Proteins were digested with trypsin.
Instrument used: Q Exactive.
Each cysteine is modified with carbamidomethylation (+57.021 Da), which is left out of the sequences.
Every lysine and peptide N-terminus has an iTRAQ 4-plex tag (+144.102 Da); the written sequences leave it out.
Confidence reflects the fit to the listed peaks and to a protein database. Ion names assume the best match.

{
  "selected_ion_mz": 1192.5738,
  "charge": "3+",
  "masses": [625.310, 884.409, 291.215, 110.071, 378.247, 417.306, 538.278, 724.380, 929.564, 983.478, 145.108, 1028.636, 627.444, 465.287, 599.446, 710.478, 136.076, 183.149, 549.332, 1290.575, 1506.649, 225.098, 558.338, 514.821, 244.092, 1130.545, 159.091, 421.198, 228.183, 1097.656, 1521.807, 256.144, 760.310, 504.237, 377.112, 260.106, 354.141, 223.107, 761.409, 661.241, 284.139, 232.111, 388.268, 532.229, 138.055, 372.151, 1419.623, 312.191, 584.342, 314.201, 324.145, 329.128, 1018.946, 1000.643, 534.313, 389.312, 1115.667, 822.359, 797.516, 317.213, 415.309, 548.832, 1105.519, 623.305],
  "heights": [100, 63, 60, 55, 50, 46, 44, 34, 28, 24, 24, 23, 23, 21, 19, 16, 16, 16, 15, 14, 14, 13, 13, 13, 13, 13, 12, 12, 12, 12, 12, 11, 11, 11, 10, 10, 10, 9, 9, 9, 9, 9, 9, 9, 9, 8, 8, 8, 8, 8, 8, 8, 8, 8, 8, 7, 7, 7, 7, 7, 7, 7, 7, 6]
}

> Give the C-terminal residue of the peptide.
It is lysine (K).

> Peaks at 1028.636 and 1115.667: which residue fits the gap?
The distance between the peaks is 87.031, which fits the residue mass of serine (S), 87.032.

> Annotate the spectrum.
110.07 imm(H), 136.08 imm(Y), 145.11 whole tag, 159.09 imm(W), 225.10 HS internal, 232.11 VC-CO internal, 244.09 QD internal, 256.14 PW-CO internal, 260.11 VC internal, 284.14 PW internal, 291.22 y1, 312.19 PIT internal, 324.15 WH internal, 354.14 HSE internal, 372.15 QDQ internal, 377.11 SEC internal, 378.25 y2, 389.31 a1, 417.31 b1, 421.20 PWH internal, 465.29 b7(2+), 514.82 b8(2+), 538.28 y3, 549.33 b9-H2O(2+), 558.34 b9(2+), 599.45 a3, 625.31 y4, 627.44 b3, 710.48 b4-H2O, 724.38 y5, 761.41 b12(2+), 797.52 b5-H2O, 822.36 y12(2+), 884.41 y6, 929.56 b7, 983.48 y7, 1000.64 a8, 1018.95 y15-H2O(2+), 1028.64 b8, 1097.66 b9-H2O, 1115.67 b9, 1130.55 y8, 1290.58 y9, 1419.62 y10, 1506.65 y11, 1521.81 b12

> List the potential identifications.
KPITSGGVSYQDQPWHSECFVCVSCSK 0.99

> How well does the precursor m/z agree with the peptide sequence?
Theoretical m/z = 1192.5742, thus error = -0.4 ppm.

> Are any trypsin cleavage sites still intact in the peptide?
No site was missed.

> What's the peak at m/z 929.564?
The ion b7 accounts for m/z 929.564: the first 7 residues (KPITSGG), charge 1+.